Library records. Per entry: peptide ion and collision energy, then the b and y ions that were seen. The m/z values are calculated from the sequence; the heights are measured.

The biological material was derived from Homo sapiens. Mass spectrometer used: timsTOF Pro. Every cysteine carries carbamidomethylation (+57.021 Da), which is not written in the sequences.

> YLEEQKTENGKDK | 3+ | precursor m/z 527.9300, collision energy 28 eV
277.155;34% <b2>
447.256;18% <y4>
561.299;9% <y5>
588.796;30% <y10^2>
653.318;100% <y11^2>
709.860;34% <y12^2>
791.389;45% <y7>
791.393;18% <b6>
919.484;9% <y8>

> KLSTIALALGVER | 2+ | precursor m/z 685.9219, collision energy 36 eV
304.162;80% <y2>
329.218;20% <b3>
403.230;44% <y3>
460.251;100% <y4>
543.350;41% <b5>
573.336;51% <y5>
614.387;37% <b6>
644.373;70% <y6>
727.471;37% <b7>
757.457;52% <y7>
798.508;36% <b8>
828.494;71% <y8>
911.592;26% <b9>
941.578;62% <y9>
1042.625;27% <y10>
1129.658;11% <y11>
1242.742;22% <y12>

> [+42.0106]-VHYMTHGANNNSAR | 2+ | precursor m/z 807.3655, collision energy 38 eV
279.145;70% <b2>
573.249;39% <b4>
674.297;14% <b5>
675.317;100% <y6>
803.375;54% <y8>
811.356;15% <b6>
939.414;48% <b8>
940.434;54% <y9>
1041.482;99% <y10>

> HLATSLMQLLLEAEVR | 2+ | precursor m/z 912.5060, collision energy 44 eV
251.150;100% <b2>
274.187;49% <y2>
322.187;93% <b3>
403.230;18% <y3>
423.235;46% <b4>
474.267;45% <y4>
510.267;7% <b5>
603.310;38% <y5>
623.351;62% <b6>
716.394;28% <y6>
754.392;36% <b7>
829.478;23% <y7>
882.450;7% <b8>
942.562;31% <y8>
995.534;18% <b9>
1070.620;29% <y9>
1108.618;7% <b10>
1201.661;7% <y10>
1221.702;16% <b11>
1350.745;17% <b12>
1401.777;16% <y12>
1550.825;19% <b14>
1573.862;21% <y14>
1686.946;17% <y15>